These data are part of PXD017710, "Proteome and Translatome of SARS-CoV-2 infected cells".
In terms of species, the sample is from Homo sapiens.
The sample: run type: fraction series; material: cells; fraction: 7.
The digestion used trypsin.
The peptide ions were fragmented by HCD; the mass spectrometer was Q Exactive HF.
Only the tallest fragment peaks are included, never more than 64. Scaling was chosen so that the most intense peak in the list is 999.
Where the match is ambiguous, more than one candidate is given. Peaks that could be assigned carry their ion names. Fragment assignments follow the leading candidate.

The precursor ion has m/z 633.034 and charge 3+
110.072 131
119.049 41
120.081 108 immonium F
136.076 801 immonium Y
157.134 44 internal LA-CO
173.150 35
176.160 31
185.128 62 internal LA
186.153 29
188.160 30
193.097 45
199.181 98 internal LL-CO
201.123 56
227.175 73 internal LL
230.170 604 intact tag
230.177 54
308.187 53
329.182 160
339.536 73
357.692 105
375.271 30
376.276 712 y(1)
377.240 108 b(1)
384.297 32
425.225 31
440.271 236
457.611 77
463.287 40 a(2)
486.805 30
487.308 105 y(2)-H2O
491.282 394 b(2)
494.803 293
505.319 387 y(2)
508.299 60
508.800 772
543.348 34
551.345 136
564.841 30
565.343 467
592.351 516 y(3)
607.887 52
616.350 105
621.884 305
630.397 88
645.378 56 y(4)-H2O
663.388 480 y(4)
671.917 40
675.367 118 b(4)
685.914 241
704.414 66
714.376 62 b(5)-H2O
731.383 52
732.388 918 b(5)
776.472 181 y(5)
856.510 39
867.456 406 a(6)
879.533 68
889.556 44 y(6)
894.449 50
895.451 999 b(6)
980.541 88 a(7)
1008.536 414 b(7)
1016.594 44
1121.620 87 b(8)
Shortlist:
  [TMT6plex]-FNPSGYLLLASEK[TMT6plex] - 99%
PTMs: a TMT 6/10/11-plex tag on the N-terminus and a TMT 6/10/11-plex tag on K13; Elemental formula: C83[13C]8H143N17[15N]2O24; Calculated monoisotopic mass: 1896.0762 Da; Backbone bonds with an ion: 11 of 12; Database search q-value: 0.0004; Protein's organism: Homo sapiens; Observed mass: 1896.080 Da; Order not fixed by the main ion series: P3-S4